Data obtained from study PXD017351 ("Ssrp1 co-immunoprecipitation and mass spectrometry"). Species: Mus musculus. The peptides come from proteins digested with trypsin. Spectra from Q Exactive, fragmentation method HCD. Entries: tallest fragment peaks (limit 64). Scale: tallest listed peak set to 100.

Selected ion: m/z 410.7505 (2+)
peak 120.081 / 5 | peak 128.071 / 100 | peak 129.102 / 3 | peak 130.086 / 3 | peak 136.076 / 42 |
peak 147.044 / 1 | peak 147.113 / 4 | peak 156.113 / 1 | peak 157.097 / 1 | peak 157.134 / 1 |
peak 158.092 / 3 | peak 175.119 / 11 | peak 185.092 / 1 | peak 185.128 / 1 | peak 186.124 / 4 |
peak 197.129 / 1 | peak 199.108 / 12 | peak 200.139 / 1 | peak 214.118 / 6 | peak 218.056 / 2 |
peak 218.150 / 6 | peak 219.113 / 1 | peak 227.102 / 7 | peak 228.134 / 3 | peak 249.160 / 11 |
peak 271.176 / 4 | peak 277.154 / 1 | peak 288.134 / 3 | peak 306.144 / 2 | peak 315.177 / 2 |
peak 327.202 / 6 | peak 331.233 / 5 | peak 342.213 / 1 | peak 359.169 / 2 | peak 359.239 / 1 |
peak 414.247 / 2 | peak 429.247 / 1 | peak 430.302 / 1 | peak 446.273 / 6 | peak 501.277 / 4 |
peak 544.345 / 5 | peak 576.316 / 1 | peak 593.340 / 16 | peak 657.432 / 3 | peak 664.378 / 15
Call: YLNVLAK
Reliability: very strong, 99%
Other possibilities: none in contention
Modifications: none
Explained intensity: 29%
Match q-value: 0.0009
Measured neutral mass: 819.486 Da
Order not fixed by the main ion series: none
Identified fragments:
136.076	Y immonium
249.160	a2
327.202	internal LNV
218.150	y2
544.345	y5
331.233	y3
147.113	y1
129.102	y1-H2O
657.432	y6
130.086	y1-NH3
277.154	b2
430.302	y4
200.139	y2-H2O